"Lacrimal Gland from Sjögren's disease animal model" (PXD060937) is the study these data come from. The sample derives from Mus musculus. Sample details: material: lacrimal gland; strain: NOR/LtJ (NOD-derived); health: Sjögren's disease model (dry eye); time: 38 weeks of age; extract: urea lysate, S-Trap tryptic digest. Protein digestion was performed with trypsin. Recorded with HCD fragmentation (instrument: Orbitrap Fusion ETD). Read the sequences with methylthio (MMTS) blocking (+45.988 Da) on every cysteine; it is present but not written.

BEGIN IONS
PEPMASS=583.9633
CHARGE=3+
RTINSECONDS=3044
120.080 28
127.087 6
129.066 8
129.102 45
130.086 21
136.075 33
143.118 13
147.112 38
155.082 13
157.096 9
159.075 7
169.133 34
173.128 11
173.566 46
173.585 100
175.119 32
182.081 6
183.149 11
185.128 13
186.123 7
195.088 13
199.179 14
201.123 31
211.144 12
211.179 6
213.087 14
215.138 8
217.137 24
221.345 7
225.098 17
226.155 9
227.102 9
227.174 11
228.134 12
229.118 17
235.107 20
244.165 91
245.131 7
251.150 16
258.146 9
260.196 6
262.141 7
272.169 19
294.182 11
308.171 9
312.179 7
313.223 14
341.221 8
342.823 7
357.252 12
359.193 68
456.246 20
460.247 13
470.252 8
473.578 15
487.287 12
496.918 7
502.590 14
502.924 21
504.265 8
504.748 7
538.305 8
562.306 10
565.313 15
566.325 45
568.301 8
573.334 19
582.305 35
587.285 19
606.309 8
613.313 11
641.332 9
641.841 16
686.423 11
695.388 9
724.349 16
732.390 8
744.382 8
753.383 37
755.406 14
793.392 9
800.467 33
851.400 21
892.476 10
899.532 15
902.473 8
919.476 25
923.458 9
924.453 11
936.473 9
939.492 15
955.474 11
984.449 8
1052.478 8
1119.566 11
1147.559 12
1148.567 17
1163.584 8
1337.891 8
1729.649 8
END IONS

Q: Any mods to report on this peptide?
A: Nope.

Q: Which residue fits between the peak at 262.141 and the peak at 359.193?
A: The observed gap, 97.052, agrees with the residue mass of proline (P), 97.053.

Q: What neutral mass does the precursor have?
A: Neutral mass = 3 × (m/z − 1.00728) = 1748.868 Da.

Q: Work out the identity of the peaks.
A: y1+ (147.112) | y2+ (262.141) | y3+ (359.193) | y5+ (587.285) | y9+ (955.474) | y12++ (641.332) | y13+++ (473.578) | y14++ (753.383) | y14+++ (502.590) | b2+ (245.131) | b5+ (582.305) | b8+ (892.476) | b9++ (504.265) | b11+ (1163.584) | y1-H2O+ (129.102) | y1-NH3+ (130.086) | y14-H2O++ (744.382) | b15-H2O++ (793.392) | a2+ (217.137) | y14+++ M+1 (502.924)

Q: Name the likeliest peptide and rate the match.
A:
1. LMSHLGRPDGVPMPDK (99%)